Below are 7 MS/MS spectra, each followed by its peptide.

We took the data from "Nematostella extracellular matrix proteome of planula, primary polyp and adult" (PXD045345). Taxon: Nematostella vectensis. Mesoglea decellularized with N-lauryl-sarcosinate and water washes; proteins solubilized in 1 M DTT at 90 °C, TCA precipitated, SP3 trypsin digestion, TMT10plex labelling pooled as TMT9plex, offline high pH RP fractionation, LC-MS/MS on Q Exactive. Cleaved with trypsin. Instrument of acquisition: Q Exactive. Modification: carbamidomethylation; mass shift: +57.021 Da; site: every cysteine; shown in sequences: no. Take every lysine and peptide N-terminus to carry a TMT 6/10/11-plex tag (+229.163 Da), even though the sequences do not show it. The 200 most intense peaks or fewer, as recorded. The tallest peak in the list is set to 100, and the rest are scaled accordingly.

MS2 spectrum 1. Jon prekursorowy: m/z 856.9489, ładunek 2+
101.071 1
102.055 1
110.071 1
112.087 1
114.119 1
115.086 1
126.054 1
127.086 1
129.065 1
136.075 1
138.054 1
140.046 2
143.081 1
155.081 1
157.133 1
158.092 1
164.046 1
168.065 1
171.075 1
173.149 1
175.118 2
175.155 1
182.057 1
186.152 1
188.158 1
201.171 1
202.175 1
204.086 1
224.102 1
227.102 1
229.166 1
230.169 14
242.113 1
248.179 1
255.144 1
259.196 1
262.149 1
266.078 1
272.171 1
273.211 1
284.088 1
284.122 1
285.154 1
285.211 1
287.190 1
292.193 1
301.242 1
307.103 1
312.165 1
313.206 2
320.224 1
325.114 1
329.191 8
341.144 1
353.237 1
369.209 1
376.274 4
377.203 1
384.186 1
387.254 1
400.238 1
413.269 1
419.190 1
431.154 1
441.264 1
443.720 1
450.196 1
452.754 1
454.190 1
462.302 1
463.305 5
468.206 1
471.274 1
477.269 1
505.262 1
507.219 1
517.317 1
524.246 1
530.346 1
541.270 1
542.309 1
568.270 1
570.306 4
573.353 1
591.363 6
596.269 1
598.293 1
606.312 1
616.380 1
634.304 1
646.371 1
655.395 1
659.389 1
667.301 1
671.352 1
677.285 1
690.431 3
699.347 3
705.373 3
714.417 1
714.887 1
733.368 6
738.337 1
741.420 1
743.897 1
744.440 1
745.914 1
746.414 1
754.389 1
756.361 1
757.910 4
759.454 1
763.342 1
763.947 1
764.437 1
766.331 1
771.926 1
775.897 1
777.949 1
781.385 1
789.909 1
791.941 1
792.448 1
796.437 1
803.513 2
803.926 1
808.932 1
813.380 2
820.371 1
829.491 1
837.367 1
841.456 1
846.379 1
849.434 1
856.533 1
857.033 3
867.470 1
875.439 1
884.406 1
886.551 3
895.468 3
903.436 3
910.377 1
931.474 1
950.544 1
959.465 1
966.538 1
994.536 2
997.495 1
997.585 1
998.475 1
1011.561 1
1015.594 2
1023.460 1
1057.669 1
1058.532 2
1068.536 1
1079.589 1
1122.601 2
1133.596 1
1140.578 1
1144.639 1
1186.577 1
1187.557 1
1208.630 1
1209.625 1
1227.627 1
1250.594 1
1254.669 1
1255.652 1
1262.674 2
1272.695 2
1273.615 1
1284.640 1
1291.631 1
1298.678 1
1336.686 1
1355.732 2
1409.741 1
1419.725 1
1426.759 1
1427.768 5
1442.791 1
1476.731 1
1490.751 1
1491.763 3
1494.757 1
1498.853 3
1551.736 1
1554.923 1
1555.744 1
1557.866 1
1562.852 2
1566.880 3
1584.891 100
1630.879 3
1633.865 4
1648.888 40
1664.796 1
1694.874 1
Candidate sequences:
1. M(+15.99)QEEM(+15.99)LVQSK | fairly confident
Backbone bonds with an ion: 9 of 9
Protein match: FERM domain-containing protein (NEMVEDRAFT_v1g247943, A7SXF9)
Residues: 474-483
Ion assignments: 376.274 y1 +K | 463.305 y2 +S | 591.363 y3 +Q | 690.431 y4 +V | 803.513 y5 +L | 950.544 y6 +M(+15.99) | 1079.589 y7 +E | 1208.630 y8 +E | 1336.686 y9 +Q | 377.203 b1 +M(+15.99) | 505.262 b2 +Q | 634.304 b3 +E | 763.342 b4 +E | 910.377 b5 +M(+15.99) | 1023.460 b6 +L | 1250.594 b8 +VQ | 573.353 y3-H2O | 886.551 y6-CH4SO | 1015.594 y7-CH4SO | 1144.639 y8-CH4SO | 1272.695 y9-CH4SO | 441.264 b2-CH4SO | 570.306 b3-CH4SO | 699.347 b4-CH4SO | 846.379 b5-CH4SO | 959.465 b6-CH4SO | 1058.532 b7-CH4SO | 1273.615 b9-CH4SO | 477.269 a2 | 606.312 a3 | 101.071 imm(Q) | 102.055 imm(E) | 230.169 intact tag

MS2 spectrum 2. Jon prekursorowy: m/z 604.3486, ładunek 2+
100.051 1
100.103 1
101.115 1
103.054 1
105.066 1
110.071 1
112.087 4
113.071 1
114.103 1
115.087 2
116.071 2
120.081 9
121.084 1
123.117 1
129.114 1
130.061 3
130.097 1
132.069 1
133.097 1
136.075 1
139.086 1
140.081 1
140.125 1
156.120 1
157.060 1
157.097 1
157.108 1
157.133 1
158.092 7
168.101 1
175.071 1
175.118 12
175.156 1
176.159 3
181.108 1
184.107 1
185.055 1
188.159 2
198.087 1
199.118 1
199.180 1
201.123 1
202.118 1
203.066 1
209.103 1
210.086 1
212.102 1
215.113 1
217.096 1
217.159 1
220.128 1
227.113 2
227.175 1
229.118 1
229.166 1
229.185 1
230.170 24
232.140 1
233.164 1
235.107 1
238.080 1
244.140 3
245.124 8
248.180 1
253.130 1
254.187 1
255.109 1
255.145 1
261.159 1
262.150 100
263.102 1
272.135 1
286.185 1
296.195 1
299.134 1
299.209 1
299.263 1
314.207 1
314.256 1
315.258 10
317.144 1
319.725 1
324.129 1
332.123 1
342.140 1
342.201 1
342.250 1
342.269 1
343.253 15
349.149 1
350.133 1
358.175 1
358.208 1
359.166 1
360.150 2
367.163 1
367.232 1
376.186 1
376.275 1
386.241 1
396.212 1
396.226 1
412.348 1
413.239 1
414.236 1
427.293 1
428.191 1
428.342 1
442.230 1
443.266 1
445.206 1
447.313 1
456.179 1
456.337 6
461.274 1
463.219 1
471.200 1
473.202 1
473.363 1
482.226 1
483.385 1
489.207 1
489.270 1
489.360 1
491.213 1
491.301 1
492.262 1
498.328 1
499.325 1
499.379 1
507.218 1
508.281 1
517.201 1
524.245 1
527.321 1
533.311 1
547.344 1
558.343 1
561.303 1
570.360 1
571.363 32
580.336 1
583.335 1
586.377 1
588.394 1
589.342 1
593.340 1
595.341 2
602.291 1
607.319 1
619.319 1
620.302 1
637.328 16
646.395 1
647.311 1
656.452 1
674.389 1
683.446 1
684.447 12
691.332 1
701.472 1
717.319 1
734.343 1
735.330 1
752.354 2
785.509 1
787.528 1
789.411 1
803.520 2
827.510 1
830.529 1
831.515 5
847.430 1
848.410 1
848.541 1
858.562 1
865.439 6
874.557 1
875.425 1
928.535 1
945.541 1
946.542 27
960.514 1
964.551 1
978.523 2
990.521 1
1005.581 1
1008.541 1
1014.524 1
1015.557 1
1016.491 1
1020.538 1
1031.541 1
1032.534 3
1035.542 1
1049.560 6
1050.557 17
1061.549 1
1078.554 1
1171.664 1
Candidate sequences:
1. ILDLFDSR | confident
Backbone bonds with an ion: 7 of 7
Protein match: Fibronectin type-III domain-containing protein (NEMVEDRAFT_v1g242265, A7S1W3)
Residues: 1045-1052
Ion assignments: 175.118 y1 +R | 262.150 y2 +S | 524.245 y4 +FD | 637.328 y5 +L | 752.354 y6 +D | 865.439 y7 +L | 343.253 b1 +I | 456.337 b2 +L | 571.363 b3 +D | 684.447 b4 +L | 831.515 b5 +F | 946.542 b6 +D | 157.108 y1-H2O | 158.092 y1-NH3 | 244.140 y2-H2O | 245.124 y2-NH3 | 359.166 y3-H2O | 360.150 y3-NH3 | 507.218 y4-NH3 | 619.319 y5-H2O | 620.302 y5-NH3 | 734.343 y6-H2O | 735.330 y6-NH3 | 847.430 y7-H2O | 848.410 y7-NH3 | 928.535 b6-H2O | 1015.557 b7-H2O | 315.258 a1 | 428.342 a2 | 656.452 a4 | 803.520 a5 | 595.341 precursor-H2O^2 | 175.071 internal DS-CO | 185.055 internal DS-H2O | 201.123 internal LD-CO | 203.066 internal DS | 229.118 internal LD | 233.164 internal LF-CO | 235.107 internal FD-CO | 261.159 internal LF | 263.102 internal FD | 332.123 internal FDS-H2O | 342.201 internal LDL | 350.133 internal FDS | 376.186 internal DLF | 463.219 internal LFDS | 489.270 internal LDLF | 491.213 internal DLFD | 112.087 imm(R-NH3) | 120.081 imm(F) | 129.114 imm(R) | 230.170 intact tag | 121.084 imm(F) 13C

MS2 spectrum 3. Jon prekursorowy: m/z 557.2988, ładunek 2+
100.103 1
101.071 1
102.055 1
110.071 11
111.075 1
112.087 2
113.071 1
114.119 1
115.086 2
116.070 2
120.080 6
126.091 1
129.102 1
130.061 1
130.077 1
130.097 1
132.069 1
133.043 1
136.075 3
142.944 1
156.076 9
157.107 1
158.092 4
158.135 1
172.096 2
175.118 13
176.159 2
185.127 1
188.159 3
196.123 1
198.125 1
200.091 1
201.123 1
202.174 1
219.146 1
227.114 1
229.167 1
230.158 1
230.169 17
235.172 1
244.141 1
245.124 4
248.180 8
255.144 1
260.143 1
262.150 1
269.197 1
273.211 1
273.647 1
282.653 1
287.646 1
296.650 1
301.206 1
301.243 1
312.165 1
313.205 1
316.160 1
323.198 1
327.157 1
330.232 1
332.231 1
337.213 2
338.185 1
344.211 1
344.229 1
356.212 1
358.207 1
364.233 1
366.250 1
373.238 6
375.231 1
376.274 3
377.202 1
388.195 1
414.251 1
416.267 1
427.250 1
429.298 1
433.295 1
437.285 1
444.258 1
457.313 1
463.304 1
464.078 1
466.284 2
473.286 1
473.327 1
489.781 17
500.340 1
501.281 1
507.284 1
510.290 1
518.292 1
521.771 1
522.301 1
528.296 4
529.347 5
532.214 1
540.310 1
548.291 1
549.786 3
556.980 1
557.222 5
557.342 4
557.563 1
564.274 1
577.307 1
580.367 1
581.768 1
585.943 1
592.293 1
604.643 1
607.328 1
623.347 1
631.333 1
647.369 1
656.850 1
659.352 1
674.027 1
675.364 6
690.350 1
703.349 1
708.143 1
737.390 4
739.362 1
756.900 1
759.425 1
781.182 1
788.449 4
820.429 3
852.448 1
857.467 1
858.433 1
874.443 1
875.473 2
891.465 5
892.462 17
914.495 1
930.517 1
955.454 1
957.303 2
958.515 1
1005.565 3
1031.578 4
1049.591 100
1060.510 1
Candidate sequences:
1. M(+15.99)NTFLSR | fairly confident
Backbone bonds with an ion: 6 of 6
Protein match: Signal peptidase complex subunit 3 (NEMVEDRAFT_v1g94933, A7RVL8)
Residues: 1-7
Ion assignments: 175.118 y1 +R | 262.150 y2 +S | 375.231 y3 +L | 522.301 y4 +F | 623.347 y5 +T | 737.390 y6 +N | 377.202 b1 +M(+15.99) | 592.293 b3 +NT | 739.362 b4 +F | 852.448 b5 +L | 157.107 y1-H2O | 158.092 y1-NH3 | 244.141 y2-H2O | 245.124 y2-NH3 | 358.207 y3-NH3 | 427.250 b2-CH4SO | 528.296 b3-CH4SO | 675.364 b4-CH4SO | 788.449 b5-CH4SO | 875.473 b6-CH4SO | 548.291 precursor-H2O^2 | 112.087 imm(R-NH3) | 120.080 imm(F) | 230.169 intact tag

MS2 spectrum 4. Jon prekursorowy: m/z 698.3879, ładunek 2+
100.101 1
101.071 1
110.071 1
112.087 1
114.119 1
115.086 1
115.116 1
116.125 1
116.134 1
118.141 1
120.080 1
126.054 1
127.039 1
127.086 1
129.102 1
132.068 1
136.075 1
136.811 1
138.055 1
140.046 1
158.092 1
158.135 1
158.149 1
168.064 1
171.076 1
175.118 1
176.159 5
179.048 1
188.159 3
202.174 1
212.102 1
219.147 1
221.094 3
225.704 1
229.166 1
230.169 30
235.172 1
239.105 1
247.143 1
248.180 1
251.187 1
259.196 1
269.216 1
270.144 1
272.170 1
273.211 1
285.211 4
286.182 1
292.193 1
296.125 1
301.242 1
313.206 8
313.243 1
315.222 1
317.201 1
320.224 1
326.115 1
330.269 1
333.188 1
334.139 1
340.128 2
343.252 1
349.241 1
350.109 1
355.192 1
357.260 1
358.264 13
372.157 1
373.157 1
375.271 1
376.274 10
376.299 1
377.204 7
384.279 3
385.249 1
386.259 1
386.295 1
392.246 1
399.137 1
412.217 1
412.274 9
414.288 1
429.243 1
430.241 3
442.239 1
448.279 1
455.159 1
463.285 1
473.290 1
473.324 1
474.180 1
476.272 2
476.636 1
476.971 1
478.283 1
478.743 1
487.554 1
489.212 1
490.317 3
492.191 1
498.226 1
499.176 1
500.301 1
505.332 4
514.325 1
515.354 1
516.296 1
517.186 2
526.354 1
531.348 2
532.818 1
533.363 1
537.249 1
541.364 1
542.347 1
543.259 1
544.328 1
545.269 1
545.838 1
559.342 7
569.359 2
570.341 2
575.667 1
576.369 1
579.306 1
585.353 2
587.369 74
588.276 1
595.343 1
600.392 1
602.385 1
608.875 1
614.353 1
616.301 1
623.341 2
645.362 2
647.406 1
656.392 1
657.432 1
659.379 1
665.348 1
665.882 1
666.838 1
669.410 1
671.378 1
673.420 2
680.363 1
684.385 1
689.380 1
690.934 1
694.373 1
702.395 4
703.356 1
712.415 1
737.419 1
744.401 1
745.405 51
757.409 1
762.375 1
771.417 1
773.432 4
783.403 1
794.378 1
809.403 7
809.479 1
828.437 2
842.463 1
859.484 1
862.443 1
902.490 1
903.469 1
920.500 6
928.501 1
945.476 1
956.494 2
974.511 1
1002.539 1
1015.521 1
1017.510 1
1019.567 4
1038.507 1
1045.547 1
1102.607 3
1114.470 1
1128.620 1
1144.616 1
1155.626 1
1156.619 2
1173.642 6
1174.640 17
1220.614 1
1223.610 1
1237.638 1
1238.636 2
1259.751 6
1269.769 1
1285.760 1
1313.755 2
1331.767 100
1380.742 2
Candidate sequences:
1. M(+15.99)VFADPNK | confident
Backbone bonds with an ion: 7 of 7
Ion assignments: 376.274 y1 +K | 490.317 y2 +N | 587.369 y3 +P | 702.395 y4 +D | 773.432 y5 +A | 920.500 y6 +F | 1019.567 y7 +V | 377.204 b1 +M(+15.99) | 476.272 b2 +V | 623.341 b3 +F | 694.373 b4 +A | 809.403 b5 +D | 358.264 y1-H2O | 473.290 y2-NH3 | 569.359 y3-H2O | 570.341 y3-NH3 | 684.385 y4-H2O | 902.490 y6-H2O | 903.469 y6-NH3 | 1002.539 y7-NH3 | 412.274 b2-CH4SO | 559.342 b3-CH4SO | 745.405 b5-CH4SO | 842.463 b6-CH4SO | 956.494 b7-CH4SO | 448.279 a2 | 595.343 a3 | 689.380 precursor-H2O^2 | 334.139 internal FAD | 120.080 imm(F) | 230.169 intact tag

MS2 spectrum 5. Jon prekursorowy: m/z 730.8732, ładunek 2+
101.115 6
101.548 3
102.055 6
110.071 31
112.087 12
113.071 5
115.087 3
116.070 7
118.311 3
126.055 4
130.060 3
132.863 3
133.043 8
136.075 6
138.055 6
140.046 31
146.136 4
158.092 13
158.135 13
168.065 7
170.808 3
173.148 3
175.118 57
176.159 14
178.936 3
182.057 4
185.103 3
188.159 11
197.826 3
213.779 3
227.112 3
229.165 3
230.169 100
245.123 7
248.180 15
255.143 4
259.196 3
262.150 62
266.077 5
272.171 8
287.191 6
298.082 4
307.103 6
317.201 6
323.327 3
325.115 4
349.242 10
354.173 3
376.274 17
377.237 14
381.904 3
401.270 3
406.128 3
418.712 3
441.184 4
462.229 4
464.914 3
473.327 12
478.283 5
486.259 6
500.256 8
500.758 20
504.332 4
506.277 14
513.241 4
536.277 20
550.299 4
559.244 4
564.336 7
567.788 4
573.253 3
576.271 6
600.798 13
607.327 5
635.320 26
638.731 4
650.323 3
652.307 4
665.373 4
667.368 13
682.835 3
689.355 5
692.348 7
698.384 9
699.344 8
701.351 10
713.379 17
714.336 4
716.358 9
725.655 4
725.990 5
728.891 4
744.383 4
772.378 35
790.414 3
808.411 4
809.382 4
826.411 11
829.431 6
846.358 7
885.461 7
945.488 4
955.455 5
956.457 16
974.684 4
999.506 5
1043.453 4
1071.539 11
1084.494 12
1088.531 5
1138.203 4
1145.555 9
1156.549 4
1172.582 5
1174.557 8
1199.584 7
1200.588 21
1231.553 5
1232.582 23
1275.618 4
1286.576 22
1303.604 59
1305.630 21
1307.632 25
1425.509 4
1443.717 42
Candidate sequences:
1. FEEHLNAESR | fairly confident
Backbone bonds with an ion: 8 of 9
Protein match: Septin (NEMVEDRAFT_v1g172695, A7SP25)
Residues: 113-122
Ion assignments: 175.118 y1 +R | 262.150 y2 +S | 462.229 y4 +AE | 576.271 y5 +N | 689.355 y6 +L | 826.411 y7 +H | 955.455 y8 +E | 1084.494 y9 +E | 377.237 b1 +F | 506.277 b2 +E | 635.320 b3 +E | 772.378 b4 +H | 885.461 b5 +L | 999.506 b6 +N | 500.256 b6^2 | 1199.584 b8 +AE | 158.092 y1-NH3 | 245.123 y2-NH3 | 559.244 y5-NH3 | 809.382 y7-NH3 | 349.242 a1 | 478.283 a2 | 607.327 a3 | 744.383 a4 | 102.055 imm(E) | 110.071 imm(H) | 112.087 imm(R-NH3) | 230.169 intact tag

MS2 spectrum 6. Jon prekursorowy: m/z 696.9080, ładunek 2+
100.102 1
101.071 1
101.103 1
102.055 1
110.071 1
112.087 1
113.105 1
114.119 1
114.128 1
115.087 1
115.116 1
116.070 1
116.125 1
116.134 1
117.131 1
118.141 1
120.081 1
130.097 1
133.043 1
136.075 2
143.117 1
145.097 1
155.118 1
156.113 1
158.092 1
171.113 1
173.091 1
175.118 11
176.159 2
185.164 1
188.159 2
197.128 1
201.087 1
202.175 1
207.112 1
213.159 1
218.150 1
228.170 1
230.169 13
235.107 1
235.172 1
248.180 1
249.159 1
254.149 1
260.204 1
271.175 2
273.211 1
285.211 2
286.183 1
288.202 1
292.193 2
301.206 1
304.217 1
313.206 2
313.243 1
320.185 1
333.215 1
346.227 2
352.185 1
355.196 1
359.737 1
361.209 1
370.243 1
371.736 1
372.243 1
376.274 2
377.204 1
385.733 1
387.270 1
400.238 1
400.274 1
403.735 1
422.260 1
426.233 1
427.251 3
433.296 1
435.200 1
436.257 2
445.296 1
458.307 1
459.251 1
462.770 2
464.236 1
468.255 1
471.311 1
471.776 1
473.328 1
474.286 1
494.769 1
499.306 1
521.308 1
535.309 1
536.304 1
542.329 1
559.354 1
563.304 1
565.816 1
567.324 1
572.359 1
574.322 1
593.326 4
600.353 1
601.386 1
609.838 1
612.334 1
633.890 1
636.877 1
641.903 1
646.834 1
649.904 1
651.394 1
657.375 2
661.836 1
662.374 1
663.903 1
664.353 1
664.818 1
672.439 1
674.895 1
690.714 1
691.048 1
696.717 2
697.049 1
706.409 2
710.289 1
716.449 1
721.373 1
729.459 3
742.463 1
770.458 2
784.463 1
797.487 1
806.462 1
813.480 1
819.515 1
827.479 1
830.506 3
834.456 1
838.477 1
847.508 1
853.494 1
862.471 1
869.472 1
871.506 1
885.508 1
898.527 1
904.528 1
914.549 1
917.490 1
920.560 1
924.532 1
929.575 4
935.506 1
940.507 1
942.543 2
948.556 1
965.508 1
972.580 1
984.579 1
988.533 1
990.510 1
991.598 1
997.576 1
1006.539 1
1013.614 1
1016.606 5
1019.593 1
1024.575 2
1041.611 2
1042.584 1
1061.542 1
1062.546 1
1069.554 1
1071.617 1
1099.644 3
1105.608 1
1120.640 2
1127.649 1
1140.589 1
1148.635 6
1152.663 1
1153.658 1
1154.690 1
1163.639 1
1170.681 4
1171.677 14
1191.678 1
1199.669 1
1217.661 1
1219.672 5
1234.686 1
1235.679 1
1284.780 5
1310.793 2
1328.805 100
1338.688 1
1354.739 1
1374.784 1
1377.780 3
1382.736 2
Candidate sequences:
1. M(+15.99)SVTGITAVLR | fairly confident
Backbone bonds with an ion: 10 of 10
Ion assignments: 175.118 y1 +R | 288.202 y2 +L | 387.270 y3 +V | 458.307 y4 +A | 559.354 y5 +T | 672.439 y6 +I | 729.459 y7 +G | 830.506 y8 +T | 929.575 y9 +V | 1016.606 y10 +S | 377.204 b1 +M(+15.99) | 464.236 b2 +S | 563.304 b3 +V | 664.353 b4 +T | 721.373 b5 +G | 834.456 b6 +I | 935.506 b7 +T | 1006.539 b8 +A | 1105.608 b9 +V | 158.092 y1-NH3 | 271.175 y2-NH3 | 370.243 y3-NH3 | 542.329 y5-NH3 | 813.480 y8-NH3 | 400.238 b2-CH4SO | 499.306 b3-CH4SO | 600.353 b4-CH4SO | 657.375 b5-CH4SO | 770.458 b6-CH4SO | 871.506 b7-CH4SO | 917.490 b7-H2O | 942.543 b8-CH4SO | 988.533 b8-H2O | 1041.611 b9-CH4SO | 1154.690 b10-CH4SO | 535.309 a3 | 806.462 a6 | 112.087 imm(R-NH3) | 230.169 intact tag

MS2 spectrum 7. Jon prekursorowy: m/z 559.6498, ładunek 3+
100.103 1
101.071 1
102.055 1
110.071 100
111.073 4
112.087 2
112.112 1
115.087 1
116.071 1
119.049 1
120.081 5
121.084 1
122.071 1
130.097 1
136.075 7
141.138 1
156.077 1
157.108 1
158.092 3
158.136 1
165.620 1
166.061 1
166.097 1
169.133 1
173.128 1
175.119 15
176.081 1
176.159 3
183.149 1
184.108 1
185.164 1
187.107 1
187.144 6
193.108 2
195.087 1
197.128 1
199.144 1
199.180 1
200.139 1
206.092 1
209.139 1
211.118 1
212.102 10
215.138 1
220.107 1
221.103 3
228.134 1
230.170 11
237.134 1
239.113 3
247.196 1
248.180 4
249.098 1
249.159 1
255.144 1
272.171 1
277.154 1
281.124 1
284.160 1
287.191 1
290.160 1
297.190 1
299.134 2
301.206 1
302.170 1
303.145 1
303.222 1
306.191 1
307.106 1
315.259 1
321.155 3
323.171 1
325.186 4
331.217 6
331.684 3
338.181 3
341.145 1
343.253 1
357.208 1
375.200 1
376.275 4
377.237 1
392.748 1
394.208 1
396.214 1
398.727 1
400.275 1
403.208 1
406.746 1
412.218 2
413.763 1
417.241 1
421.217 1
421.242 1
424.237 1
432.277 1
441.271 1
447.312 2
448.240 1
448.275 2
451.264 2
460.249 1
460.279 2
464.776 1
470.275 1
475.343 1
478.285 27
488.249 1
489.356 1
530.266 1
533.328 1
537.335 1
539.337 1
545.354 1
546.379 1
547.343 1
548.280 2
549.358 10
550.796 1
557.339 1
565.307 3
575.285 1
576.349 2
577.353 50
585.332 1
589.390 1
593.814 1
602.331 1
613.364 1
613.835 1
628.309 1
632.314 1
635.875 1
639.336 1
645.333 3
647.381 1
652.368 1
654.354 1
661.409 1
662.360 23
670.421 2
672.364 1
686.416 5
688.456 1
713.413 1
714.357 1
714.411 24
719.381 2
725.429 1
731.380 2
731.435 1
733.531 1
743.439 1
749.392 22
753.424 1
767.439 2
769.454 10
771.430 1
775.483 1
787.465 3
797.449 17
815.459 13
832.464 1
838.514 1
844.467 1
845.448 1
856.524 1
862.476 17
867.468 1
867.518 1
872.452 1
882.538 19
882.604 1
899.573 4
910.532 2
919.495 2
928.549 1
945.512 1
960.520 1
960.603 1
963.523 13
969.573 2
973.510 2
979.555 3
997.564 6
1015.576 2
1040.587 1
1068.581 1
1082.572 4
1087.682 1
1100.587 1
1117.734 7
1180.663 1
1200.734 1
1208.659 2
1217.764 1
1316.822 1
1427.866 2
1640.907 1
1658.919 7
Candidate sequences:
1. TFVHTLSPNIYR | confident
Backbone bonds with an ion: 11 of 11
Protein match: GST C-terminal domain-containing protein (NEMVEDRAFT_v1g29018, A7SER0)
Residues: 12-23
Ion assignments: 175.119 y1 +R | 338.181 y2 +Y | 451.264 y3 +I | 565.307 y4 +N | 662.360 y5 +P | 331.684 y5^2 | 749.392 y6 +S | 375.200 y6^2 | 862.476 y7 +L | 963.523 y8 +T | 1100.587 y9 +H | 550.796 y9^2 | 331.217 b1 +T | 478.285 b2 +F | 577.353 b3 +V | 714.411 b4 +H | 815.459 b5 +T | 928.549 b6 +L | 464.776 b6^2 | 1015.576 b7 +S | 613.835 b9^2 +PN | 157.108 y1-H2O | 158.092 y1-NH3 | 321.155 y2-NH3 | 548.280 y4-NH3 | 645.333 y5-NH3 | 323.171 y5-NH3^2 | 731.380 y6-H2O | 844.467 y7-H2O | 845.448 y7-NH3 | 945.512 y8-H2O | 1082.572 y9-H2O | 460.279 b2-H2O | 797.449 b5-H2O | 910.532 b6-H2O | 997.564 b7-H2O | 1208.659 b9-H2O | 303.222 a1 | 549.358 a3 | 686.416 a4 | 787.465 a5 | 184.108 internal PN-CO | 187.144 internal TL-CO | 197.128 internal TL-H2O | 200.139 internal NI-CO | 209.139 internal VH-CO | 211.118 internal HT-CO | 212.102 internal PN | 215.138 internal TL | 221.103 internal HT-H2O | 228.134 internal NI | 237.134 internal VH | 239.113 internal HT | 249.159 internal IY-CO | 277.154 internal IY | 281.124 internal SPN-H2O | 284.160 internal TLS-H2O | 299.134 internal SPN | 302.170 internal TLS | 325.186 internal PNI | 412.218 internal LSPN | 488.249 internal PNIY | 110.071 imm(H) | 112.087 imm(R-NH3) | 120.081 imm(F) | 136.075 imm(Y) | 230.170 intact tag | 111.073 imm(H) 13C | 121.084 imm(F) 13C